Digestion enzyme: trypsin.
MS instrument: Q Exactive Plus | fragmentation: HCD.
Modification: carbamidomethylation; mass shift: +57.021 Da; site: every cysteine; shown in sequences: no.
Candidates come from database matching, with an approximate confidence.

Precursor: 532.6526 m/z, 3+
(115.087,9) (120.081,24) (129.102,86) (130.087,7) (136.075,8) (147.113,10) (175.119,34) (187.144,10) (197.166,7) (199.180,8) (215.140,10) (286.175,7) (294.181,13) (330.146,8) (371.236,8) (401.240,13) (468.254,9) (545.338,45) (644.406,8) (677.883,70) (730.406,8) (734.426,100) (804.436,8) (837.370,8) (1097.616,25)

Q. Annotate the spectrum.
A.
m/z 175.119: y1
m/z 187.144: internal LT-CO
m/z 215.140: internal LT
m/z 294.181: internal PPV
m/z 468.254: b8-NH3(2+)
m/z 545.338: y5
m/z 644.406: y6
m/z 677.883: y12(2+)
m/z 734.426: y13(2+)
m/z 804.436: y7
m/z 1097.616: y10

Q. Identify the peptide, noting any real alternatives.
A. KLTRPPVCVAVISR 99%

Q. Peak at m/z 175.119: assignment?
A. Assignment for m/z 175.119: y1, i.e. the last residue (R), charge 1+.

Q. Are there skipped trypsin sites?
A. Number missed: 1, directly after K1.

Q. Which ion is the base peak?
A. The peak at m/z 734.426 belongs to y13(2+), i.e. the last 13 residues (LTRPPVCVAVISR), charge 2+.

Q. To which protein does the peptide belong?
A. Putative NAD(P)H nitroreductase (CCNA_02736, A0A0H3CCZ5), residues 103 to 116.